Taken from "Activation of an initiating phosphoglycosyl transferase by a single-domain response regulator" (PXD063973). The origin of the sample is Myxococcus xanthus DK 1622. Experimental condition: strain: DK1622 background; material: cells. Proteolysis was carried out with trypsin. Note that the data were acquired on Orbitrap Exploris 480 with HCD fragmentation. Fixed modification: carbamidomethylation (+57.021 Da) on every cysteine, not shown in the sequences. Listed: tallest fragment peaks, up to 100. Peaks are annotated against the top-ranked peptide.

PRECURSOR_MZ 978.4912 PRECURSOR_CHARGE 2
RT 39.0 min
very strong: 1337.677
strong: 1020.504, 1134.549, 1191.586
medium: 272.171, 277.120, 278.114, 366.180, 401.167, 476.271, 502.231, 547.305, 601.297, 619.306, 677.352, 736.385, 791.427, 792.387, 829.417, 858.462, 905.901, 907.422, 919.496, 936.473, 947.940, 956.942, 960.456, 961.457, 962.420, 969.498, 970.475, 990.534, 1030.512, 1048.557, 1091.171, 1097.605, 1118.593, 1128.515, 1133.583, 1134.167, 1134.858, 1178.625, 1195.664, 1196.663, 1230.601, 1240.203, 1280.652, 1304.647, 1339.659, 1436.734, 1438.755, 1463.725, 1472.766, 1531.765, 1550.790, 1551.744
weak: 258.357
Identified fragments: 272.171 = y2+, 278.114 = int YN, 502.231 = b4-H2O+, 601.297 = b5-H2O+, 619.306 = b5+, 677.352 = y5+, 792.387 = y6+, 907.422 = y7+, 936.473 = b8+, 969.498 = p-H2O++, 1020.504 = y8+, 1133.583 = y9+, 1280.652 = y10+, 1337.677 = y11+, 1436.734 = y12+, 1550.790 = y13+
Candidate peptides:
1. ELYNVGFILDDYELPR, very strong
Modified residues: none
Chemical formula: C91H134N20O28
Intensity explained: 44%
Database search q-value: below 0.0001
Organism: Myxococcus xanthus
Order not shown by the fragments: E1-Y3, Y12-L14, P15-R16
Probable co-eluting peptide: IAGLLHLGDASFFEADASQAQMLASIEK (3+, m/z 978.49): 476.271 = y4+, 547.305 = y5+, 791.427 = y7+, 919.496 = y8+, 990.534 = y9+, 1118.593 = y10+